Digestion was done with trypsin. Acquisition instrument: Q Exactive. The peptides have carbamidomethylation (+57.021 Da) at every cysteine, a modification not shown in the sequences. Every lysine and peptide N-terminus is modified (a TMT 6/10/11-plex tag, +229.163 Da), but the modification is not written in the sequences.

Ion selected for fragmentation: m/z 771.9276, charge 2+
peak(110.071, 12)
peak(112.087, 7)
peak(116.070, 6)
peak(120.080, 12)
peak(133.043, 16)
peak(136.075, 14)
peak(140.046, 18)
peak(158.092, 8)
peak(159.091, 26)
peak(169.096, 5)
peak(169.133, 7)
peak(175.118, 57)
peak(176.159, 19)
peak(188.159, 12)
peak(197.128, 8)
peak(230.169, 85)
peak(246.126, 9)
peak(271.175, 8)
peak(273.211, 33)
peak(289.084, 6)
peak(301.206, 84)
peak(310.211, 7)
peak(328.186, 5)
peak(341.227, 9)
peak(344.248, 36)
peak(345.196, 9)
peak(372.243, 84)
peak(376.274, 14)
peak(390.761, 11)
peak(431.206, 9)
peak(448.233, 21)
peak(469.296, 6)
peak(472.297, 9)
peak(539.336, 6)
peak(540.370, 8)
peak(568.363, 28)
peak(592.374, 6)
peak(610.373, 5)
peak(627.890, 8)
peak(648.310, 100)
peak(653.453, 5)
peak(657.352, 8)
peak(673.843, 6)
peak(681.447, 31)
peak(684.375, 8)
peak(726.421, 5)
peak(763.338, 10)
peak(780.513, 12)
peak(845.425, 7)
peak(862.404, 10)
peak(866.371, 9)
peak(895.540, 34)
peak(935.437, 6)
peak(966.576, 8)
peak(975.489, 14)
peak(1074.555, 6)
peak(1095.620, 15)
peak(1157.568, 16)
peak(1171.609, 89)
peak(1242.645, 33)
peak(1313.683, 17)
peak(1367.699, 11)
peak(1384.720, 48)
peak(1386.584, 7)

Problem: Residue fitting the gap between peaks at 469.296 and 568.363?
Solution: The spacing of 99.067 matches valine (V), whose residue mass is 99.068.

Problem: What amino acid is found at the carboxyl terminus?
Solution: R = arginine.

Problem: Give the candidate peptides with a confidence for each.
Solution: AAPVLVDAECIR
Confidence in the match: confident, 99%

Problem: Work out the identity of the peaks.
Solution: 112.087 is immonium R-NH3, 133.043 is immonium C(cam), 158.092 is y1-NH3, 169.096 is int AP, 169.133 is int PV-CO, 175.118 is y1, 197.128 is int PV, 230.169 is tag ion, 271.175 is y2-NH3, 273.211 is a1, 301.206 is b1, 310.211 is int PVL, 328.186 is int LVD, 344.248 is a2, 372.243 is b2, 431.206 is y3-NH3, 448.233 is y3, 469.296 is b3, 540.370 is a4, 568.363 is b4, 648.310 is y5, 653.453 is a5, 681.447 is b5, 763.338 is y6, 780.513 is b6, 862.404 is y7, 895.540 is b7, 966.576 is b8, 975.489 is y8, 1074.555 is y9, 1095.620 is b9, 1171.609 is y10, 1242.645 is y11

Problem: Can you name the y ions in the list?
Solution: y1, y3, y5, y6, y7, y8, y9, y10 and y11.

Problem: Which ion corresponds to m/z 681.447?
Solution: m/z 681.447 is due to b5, that is, the first 5 residues (AAPVL), charge 1+.